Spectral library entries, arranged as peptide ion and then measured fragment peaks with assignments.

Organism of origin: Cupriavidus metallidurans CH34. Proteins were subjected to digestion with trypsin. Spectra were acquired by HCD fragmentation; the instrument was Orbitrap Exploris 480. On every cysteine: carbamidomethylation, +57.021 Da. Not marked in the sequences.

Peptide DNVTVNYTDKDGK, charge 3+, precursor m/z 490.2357
159.077 7; 168.064 11;
169.096 11; 173.128 100;
175.119 6; 183.112 7;
185.055 40; 185.090 11;
186.123 17 <y(2)-H2O>; 195.039 17;
197.092 6; 199.108 5;
201.123 34; 202.082 22 <a(2)>;
203.102 65; 204.108 6;
204.134 39 <y(2)>; 212.066 22 <b(2)-H2O>;
213.050 23 <b(2)-NH3>; 214.119 21;
224.103 6; 227.103 7;
230.077 95 <b(2)>; 231.100 27;
244.129 8; 250.118 16;
266.113 20; 278.114 9;
280.130 9; 282.181 6;
284.124 31; 312.117 6 <b(3)-NH3>;
315.167 12 <internal NVT>; 319.162 14 <y(3)>;
367.160 5; 373.207 52;
395.155 10; 413.165 11 <b(4)-NH3>;
413.701 6 <y(7)^2>; 447.257 17 <y(4)>;
460.205 11 <internal TDKD>; 470.723 14 <y(8)^2>;
488.236 11; 520.255 7 <y(9)^2>;
520.757 7 <y(9)^2 13C>; 562.282 21 <y(5)>;
570.781 7 <y(10)^2>; 571.277 8 <y(10)^2 13C>;
623.265 8; 635.265 16;
636.278 5; 645.317 8 <y(6)-H2O>;
663.330 42 <y(6)>; 684.352 19;
737.311 9; 748.353 36;
808.387 6 <y(7)-H2O>; 813.396 6;
826.395 32 <y(7)>; 836.380 6;
877.398 9; 923.415 18 <y(8)-NH3>;
940.436 53 <y(8)>; 1039.509 9 <y(9)>
Conf.: 99%